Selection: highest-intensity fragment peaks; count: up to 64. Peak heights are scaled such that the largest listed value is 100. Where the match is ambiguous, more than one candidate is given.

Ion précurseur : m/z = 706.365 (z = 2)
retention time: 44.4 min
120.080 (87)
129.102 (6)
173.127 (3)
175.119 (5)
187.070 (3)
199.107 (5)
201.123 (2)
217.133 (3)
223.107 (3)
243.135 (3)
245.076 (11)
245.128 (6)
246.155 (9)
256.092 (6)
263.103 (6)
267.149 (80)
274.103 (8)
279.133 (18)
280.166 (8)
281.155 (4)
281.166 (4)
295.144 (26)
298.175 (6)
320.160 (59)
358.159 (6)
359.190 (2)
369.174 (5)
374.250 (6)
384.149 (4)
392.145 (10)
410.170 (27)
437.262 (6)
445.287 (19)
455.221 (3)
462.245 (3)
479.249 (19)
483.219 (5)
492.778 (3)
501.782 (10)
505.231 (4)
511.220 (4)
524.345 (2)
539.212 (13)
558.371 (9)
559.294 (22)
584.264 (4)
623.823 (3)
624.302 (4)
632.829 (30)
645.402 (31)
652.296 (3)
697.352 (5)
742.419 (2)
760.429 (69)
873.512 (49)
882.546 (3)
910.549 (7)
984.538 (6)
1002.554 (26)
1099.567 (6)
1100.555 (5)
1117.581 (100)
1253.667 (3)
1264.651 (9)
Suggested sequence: FFDELDSIAKAR
ID confidence: 0.99
Not ruled out: none found
Modified residues: none | Formula: C64H98N16O20 | Intensity explained: 78% | Bond coverage: 11 of 11 | Order not shown by the fragments: none
Identified fragments: 120.08 -> immonium F; 173.13 -> internal SI-CO; 175.12 -> y1; 201.12 -> internal SI; 243.14 -> internal EL; 245.08 -> internal DE; 246.16 -> y2; 263.10 -> internal FD; 267.15 -> a2; 295.14 -> b2; 358.16 -> internal DEL; 374.25 -> y3; 392.15 -> internal FDE; 410.17 -> b3; 437.26 -> y8^2+; 445.29 -> y4; 492.78 -> y9-H2O^2+; 501.78 -> y9^2+; 505.23 -> internal FDEL; 511.22 -> a4; 539.21 -> b4; 558.37 -> y5; 559.29 -> y10^2+; 623.82 -> y11-H2O^2+; 624.30 -> a5; 632.83 -> y11^2+; 645.40 -> y6; 652.30 -> b5; 697.35 -> prec-H2O^2+; 742.42 -> y7-H2O; 760.43 -> y7; 873.51 -> y8; 984.54 -> y9-H2O; 1002.55 -> y9; 1099.57 -> y10-H2O; 1100.56 -> y10-NH3; 1117.58 -> y10; 1264.65 -> y11

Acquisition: The specimen is from Homo sapiens. The technique used to fragment the peptides was HCD.